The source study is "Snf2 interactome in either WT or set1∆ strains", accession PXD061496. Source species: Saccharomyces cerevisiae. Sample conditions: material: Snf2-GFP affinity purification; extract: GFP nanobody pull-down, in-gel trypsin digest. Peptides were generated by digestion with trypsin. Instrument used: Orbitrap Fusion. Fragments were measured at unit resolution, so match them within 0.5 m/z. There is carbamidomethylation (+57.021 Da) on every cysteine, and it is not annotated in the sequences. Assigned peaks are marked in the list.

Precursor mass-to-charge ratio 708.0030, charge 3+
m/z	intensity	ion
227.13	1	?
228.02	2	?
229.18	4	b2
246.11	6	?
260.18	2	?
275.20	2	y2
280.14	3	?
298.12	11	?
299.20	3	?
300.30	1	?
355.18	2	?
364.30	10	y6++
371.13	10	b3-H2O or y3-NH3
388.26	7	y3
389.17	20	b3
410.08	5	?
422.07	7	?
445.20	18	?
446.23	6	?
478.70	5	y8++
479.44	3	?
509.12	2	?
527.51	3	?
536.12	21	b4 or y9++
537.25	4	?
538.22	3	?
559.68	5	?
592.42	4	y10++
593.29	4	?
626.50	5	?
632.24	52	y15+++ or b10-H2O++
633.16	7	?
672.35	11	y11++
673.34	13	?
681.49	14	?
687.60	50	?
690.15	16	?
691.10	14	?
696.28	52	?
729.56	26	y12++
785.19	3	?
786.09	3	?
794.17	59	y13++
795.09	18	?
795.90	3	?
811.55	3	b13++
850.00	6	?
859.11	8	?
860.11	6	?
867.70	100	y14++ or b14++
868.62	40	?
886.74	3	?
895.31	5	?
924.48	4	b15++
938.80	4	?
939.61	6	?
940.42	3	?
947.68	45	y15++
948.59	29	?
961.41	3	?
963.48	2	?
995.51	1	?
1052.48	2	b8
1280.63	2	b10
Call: [+27.9949]-SICFENCLNNDPEILKK
How sure: 45%
Also possible: S[+27.9949]ICFENCLNNDPEILKK, 45%
The peaks do not settle the modification site.
Source protein: SWI/SNF chromatin-remodeling complex subunit SWI1 (SWI1, P09547)
Observed mass: 2120.987 Da